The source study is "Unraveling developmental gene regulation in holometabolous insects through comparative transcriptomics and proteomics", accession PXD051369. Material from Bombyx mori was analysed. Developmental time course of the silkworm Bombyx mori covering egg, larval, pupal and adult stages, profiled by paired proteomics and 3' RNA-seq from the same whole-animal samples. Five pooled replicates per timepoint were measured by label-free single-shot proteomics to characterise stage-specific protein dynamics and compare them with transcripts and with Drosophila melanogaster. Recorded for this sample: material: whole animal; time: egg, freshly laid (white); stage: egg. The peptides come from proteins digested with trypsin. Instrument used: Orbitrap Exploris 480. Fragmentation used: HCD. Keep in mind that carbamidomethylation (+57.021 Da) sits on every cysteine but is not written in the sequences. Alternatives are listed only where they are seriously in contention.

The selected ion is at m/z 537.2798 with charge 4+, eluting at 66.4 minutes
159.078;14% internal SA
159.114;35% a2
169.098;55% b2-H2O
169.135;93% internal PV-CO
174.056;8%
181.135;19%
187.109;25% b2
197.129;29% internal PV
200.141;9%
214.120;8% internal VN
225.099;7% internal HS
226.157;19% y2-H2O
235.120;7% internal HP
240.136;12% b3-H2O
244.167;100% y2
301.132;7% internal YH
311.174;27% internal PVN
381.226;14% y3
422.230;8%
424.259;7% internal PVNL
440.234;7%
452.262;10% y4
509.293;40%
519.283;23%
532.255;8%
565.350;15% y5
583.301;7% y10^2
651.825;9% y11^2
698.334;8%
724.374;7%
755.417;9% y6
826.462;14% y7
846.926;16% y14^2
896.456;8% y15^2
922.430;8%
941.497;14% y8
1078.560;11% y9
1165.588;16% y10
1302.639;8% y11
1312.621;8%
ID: VSAPVNLYHSHDAW(kyn)LAHPK
Est. probability: 0.90
Chemical formula: C98H144N28O27
Calculated mass: 2145.0756 Da
Precursor mass error: +6.8 ppm
Intensity explained: 80%
From protein: Egg-specific protein (693022, Q17219)
Location: 490-508
Protein's organism: Bombyx mori
Residues whose order the peaks leave open: V1-S2, A3-P4, N6-Y8, P18-K19